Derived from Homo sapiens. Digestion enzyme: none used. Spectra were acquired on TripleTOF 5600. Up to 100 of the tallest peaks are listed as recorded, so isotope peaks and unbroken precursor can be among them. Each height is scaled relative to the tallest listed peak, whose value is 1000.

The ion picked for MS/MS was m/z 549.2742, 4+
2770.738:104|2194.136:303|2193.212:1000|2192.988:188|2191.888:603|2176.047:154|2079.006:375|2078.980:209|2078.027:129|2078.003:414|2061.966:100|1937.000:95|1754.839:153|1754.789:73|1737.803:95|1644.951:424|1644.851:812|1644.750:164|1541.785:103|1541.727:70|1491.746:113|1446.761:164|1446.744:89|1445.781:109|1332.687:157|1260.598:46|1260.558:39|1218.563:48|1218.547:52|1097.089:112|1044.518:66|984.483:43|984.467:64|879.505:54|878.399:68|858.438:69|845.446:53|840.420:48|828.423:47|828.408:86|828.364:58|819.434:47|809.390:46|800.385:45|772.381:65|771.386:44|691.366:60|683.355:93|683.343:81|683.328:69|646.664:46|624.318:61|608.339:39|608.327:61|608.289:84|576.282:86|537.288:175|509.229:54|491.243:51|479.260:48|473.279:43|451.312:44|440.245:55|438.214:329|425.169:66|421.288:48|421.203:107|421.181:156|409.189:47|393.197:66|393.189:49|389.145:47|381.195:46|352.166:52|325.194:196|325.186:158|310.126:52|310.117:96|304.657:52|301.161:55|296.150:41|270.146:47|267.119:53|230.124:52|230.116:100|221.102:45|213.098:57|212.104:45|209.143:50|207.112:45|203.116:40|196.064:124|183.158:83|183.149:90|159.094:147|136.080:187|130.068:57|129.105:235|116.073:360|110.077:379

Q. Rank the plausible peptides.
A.
- KGDHVAYSWSEKAGTHPLNP (0.99)

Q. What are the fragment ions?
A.
116.07 y1
230.12 y2
440.25 y4
301.16 b3
438.21 b4
537.29 b5
608.33 b6
304.66 b6++
771.39 b7
858.44 b8
1044.52 b9
1260.56 b11
809.39 b15++
1754.84 b16
2078.98 b19
212.10 y2-H2O
325.19 y3-H2O
421.18 b4-NH3
296.15 b6-NH3++
840.42 b8-H2O
421.20 b8-NH3++
800.39 b15-H2O++
1737.80 b16-NH3
2061.97 b19-NH3
310.12 internal GDH
352.17 internal DHV
393.19 internal GTHP
409.19 internal GDHV
136.08 immonium Y
159.09 immonium W

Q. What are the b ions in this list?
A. b3, b4, b5, b6, b7, b8, b9, b11, b15, b16 and b19.

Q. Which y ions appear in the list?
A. y1, y2 and y4.